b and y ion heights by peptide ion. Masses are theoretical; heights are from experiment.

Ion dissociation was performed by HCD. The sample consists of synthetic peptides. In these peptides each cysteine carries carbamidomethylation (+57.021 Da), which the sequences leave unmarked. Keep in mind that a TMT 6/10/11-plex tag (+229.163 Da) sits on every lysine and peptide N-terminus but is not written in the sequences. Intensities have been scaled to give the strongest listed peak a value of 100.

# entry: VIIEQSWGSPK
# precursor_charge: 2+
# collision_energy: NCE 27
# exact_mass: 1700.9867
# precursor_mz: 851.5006
Ion m/z | height | Ion
--- | --- | ---
329.239 | 64.01 | b1
376.276 | 9.00 | y1
442.323 | 54.98 | b2
473.328 | 100.00 | y2
555.407 | 40.99 | b3
560.361 | 18.01 | y3
617.382 | 46.00 | y4
684.449 | 38.99 | b4
803.461 | 28.00 | y5
812.508 | 33.01 | b5
890.493 | 33.01 | y6
899.540 | 26.00 | b6
1018.552 | 18.99 | y7
1085.619 | 11.00 | b7
1142.641 | 10.00 | b8
1147.594 | 22.00 | y8
1229.673 | 27.00 | b9
1260.679 | 21.00 | y9
1373.763 | 22.00 | y10
//

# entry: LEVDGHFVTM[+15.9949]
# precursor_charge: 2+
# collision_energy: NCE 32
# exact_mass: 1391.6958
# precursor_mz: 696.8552
Ion m/z | height | Ion
--- | --- | ---
166.053 | 7.00 | y1
267.101 | 18.01 | y2
343.254 | 2.00 | b1
366.169 | 2.00 | y3
440.740 | 100.00 | b6²⁺
472.297 | 5.00 | b2
513.238 | 2.00 | y4
514.274 | 47.00 | b7²⁺
563.808 | 16.00 | b8²⁺
571.365 | 3.00 | b3
614.332 | 4.00 | b9²⁺
686.392 | 17.00 | b4
743.414 | 37.99 | b5
880.473 | 18.99 | b6
1027.541 | 6.00 | b7
1126.609 | 3.00 | b8
//

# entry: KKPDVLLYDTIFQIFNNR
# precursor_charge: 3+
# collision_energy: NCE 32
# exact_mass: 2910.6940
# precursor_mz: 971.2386
Ion m/z | height | Ion
--- | --- | ---
175.119 | 4.00 | y1
289.162 | 2.00 | y2
403.205 | 2.00 | y3
472.847 | 7.00 | b2²⁺
550.273 | 5.00 | y4
578.886 | 100.00 | b4²⁺
587.428 | 3.00 | b1
628.421 | 13.00 | b5²⁺
663.357 | 5.00 | y5
684.963 | 26.00 | b6²⁺
741.505 | 32.01 | b7²⁺
791.416 | 6.00 | y6
823.036 | 12.00 | b8²⁺
880.550 | 37.99 | b9²⁺
931.074 | 16.00 | b10²⁺
938.484 | 18.01 | y7
987.616 | 16.00 | b11²⁺
1051.568 | 5.00 | y8
1061.150 | 9.00 | b12²⁺
1125.179 | 11.00 | b13²⁺
1152.616 | 18.01 | y9
1163.144 | 3.00 | y17²⁺
1181.721 | 6.00 | b14²⁺
1255.255 | 3.00 | b15²⁺
1267.643 | 10.00 | y10
1312.277 | 2.00 | b16²⁺
1369.298 | 7.00 | b17²⁺
1430.706 | 13.00 | y11
1543.790 | 6.00 | y12
1656.874 | 4.00 | y13
1755.943 | 13.00 | y14
//

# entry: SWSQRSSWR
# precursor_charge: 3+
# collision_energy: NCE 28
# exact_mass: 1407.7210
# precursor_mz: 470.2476
Ion m/z | height | Ion
--- | --- | ---
175.119 | 100.00 | y1
224.619 | 2.00 | y3²⁺
268.135 | 9.00 | y4²⁺
317.202 | 17.00 | b1
346.185 | 6.00 | y5²⁺
361.198 | 9.00 | y2
410.215 | 14.00 | y6²⁺
437.740 | 52.98 | b5²⁺
448.230 | 18.99 | y3
481.256 | 10.00 | b6²⁺
503.282 | 37.01 | b2
524.772 | 43.99 | b7²⁺
535.262 | 64.01 | y4
546.770 | 15.00 | y8²⁺
590.314 | 35.01 | b3
617.812 | 77.00 | b8²⁺
718.372 | 6.00 | b4
1048.537 | 3.00 | b7
//

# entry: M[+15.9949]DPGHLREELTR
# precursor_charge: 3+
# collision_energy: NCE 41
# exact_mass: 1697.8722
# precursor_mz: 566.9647
Ion m/z | height | Ion
--- | --- | ---
175.119 | 18.99 | y1
276.167 | 2.00 | y2
389.251 | 6.00 | y3
402.222 | 1.00 | y6²⁺
458.764 | 2.00 | y7²⁺
492.233 | 6.00 | b2
518.293 | 4.00 | y4
527.294 | 2.00 | y8²⁺
555.804 | 2.00 | y9²⁺
604.331 | 100.00 | y10²⁺
646.307 | 1.00 | b4
647.336 | 6.00 | y5
661.844 | 1.00 | y11²⁺
1052.551 | 1.00 | b7
//

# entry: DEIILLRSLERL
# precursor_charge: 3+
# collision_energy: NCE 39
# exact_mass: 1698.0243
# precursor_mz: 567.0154
Ion m/z | height | Ion
--- | --- | ---
132.102 | 6.12 | y1
288.203 | 18.37 | y2
345.197 | 16.32 | b1
387.235 | 4.08 | y6²⁺
417.246 | 8.16 | y3
443.777 | 6.12 | y7²⁺
474.240 | 71.44 | b2
500.319 | 6.12 | y8²⁺
530.330 | 8.16 | y4
541.842 | 14.28 | b7²⁺
556.861 | 18.37 | y9²⁺
585.358 | 8.16 | b8²⁺
587.324 | 100.00 | b3
613.403 | 10.21 | y10²⁺
617.362 | 26.54 | y5
641.900 | 8.16 | b9²⁺
677.924 | 16.32 | y11²⁺
700.408 | 61.23 | b4
706.422 | 36.74 | b10²⁺
773.463 | 10.21 | y6
813.492 | 20.41 | b5
926.576 | 2.04 | b6
//

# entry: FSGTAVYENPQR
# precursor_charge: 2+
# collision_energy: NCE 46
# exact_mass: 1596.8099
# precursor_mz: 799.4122
Ion m/z | height | Ion
--- | --- | ---
175.119 | 77.00 | y1
303.178 | 4.00 | y2
377.239 | 37.99 | b1
400.230 | 39.99 | y3
464.271 | 21.00 | b2
514.273 | 31.01 | y4
521.292 | 20.00 | b3
622.340 | 71.00 | b4
643.316 | 4.00 | y5
693.377 | 100.00 | b5
792.445 | 45.00 | b6
806.379 | 5.00 | y6
905.448 | 3.00 | y7
955.509 | 8.00 | b7
976.485 | 5.00 | y8
1077.532 | 2.00 | y9
1084.551 | 4.00 | b8
1134.554 | 3.00 | y10
1198.594 | 2.00 | b9
1221.586 | 5.00 | y11
//

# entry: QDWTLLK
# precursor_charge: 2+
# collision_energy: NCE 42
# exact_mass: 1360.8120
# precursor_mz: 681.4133
Ion m/z | height | Ion
--- | --- | ---
358.229 | 37.99 | b1
376.276 | 62.01 | y1
473.256 | 100.00 | b2
489.360 | 31.01 | y2
602.444 | 15.00 | y3
659.335 | 17.00 | b3
703.492 | 12.00 | y4
760.383 | 24.00 | b4
873.467 | 12.00 | b5
889.571 | 9.00 | y5
986.551 | 5.00 | b6
1004.598 | 5.00 | y6
//

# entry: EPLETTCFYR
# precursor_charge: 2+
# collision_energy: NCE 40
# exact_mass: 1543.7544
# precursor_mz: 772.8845
Ion m/z | height | Ion
--- | --- | ---
175.119 | 62.99 | y1
338.182 | 8.00 | y2
359.213 | 100.00 | b1
456.266 | 16.00 | b2
485.251 | 10.00 | y3
569.350 | 25.00 | b3
645.281 | 9.00 | y4
698.392 | 34.01 | b4
799.440 | 12.00 | b5
847.377 | 26.00 | y6
900.488 | 7.00 | b6
976.419 | 9.00 | y7
1060.518 | 8.00 | b7
1089.503 | 7.00 | y8
1186.556 | 45.00 | y9
//

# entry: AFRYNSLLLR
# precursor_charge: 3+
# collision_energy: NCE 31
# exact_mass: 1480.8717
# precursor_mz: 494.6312
Ion m/z | height | Ion
--- | --- | ---
175.119 | 68.16 | y1
288.203 | 9.09 | y2
301.207 | 9.09 | b1
302.692 | 18.18 | b3²⁺
401.287 | 27.27 | y3
441.245 | 4.54 | b5²⁺
448.276 | 9.09 | b2
484.761 | 13.64 | b6²⁺
514.371 | 13.64 | y4
541.303 | 40.92 | b7²⁺
591.343 | 4.54 | y9²⁺
597.845 | 100.00 | b8²⁺
601.403 | 22.73 | y5
654.387 | 54.54 | b9²⁺
715.446 | 13.64 | y6
878.509 | 13.64 | y7
1194.683 | 9.09 | b8
//

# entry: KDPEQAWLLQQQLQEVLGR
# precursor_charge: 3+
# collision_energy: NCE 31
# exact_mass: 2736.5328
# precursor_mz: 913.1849
Ion m/z | height | Ion
--- | --- | ---
175.119 | 20.00 | y1
232.140 | 13.33 | y2
345.224 | 6.67 | y3
351.731 | 66.65 | b2²⁺
444.293 | 6.67 | y4
464.779 | 13.33 | b4²⁺
528.808 | 20.00 | b5²⁺
564.327 | 39.99 | b6²⁺
657.366 | 79.98 | b7²⁺
701.394 | 13.33 | y6
702.455 | 13.33 | b2
713.908 | 100.00 | b8²⁺
770.450 | 46.66 | b9²⁺
814.478 | 20.00 | y7
834.480 | 39.99 | b10²⁺
898.509 | 26.66 | b11²⁺
942.537 | 26.66 | y8
962.538 | 13.33 | b12²⁺
1019.080 | 6.67 | b13²⁺
1070.595 | 26.66 | y9
1127.646 | 13.33 | b6
1147.631 | 13.33 | b15²⁺
1198.654 | 33.33 | y10
1253.707 | 6.67 | b17²⁺
1311.738 | 26.66 | y11
1313.725 | 13.33 | b7
1424.822 | 13.33 | y12
//